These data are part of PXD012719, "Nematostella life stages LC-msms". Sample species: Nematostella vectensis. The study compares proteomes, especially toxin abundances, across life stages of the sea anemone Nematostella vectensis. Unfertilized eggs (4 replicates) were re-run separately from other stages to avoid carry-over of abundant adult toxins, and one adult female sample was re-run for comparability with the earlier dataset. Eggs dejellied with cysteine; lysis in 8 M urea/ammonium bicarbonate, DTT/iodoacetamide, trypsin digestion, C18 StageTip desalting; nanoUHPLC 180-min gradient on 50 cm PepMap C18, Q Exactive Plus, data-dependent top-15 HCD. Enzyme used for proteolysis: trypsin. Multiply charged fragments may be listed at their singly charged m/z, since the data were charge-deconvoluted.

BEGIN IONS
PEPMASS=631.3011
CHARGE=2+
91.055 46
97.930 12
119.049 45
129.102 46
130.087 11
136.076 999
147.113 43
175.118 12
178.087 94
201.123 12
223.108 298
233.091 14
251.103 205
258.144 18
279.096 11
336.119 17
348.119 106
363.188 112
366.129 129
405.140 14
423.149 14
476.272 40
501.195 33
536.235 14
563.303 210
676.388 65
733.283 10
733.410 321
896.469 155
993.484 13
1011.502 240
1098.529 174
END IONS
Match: YSDYGISLSEK
Match confidence: confident, 99%
Modifications: none | Monoisotopic mass: 1260.5874 Da | Bond coverage: 9 of 10 | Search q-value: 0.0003 | Protein match: Voltage-dependent anion-selective channel protein 2 (NEMVEDRAFT_v1g194326, A7SWS9) | Residues: 65-75 | Precursor neutral mass: 1260.588 Da | Order taken from the database: S9-E10
Peaks accounted for:
| m/z | ion |
|---|---|
| 136.076 | imm. Y |
| 733.410 | y7 |
| 223.108 | a2 |
| 1011.502 | y9 |
| 563.303 | y5 |
| 251.103 | b2 |
| 1098.529 | y10 |
| 896.469 | y8 |
| 366.129 | b3 |
| 363.188 | y3 |
| 348.119 | b3-H2O |
| 676.388 | y6 |
| 129.102 | y1-H2O |
| 147.113 | y1 |
| 476.272 | y4 |
| 258.144 | y2-H2O |
| 336.119 | int. DYG |
| 423.149 | int. SDYG |
| 233.091 | b2-H2O |
| 993.484 | y9-H2O |
| 201.123 | int. IS |
| 279.096 | int. DY |
| 130.087 | y1-NH3 |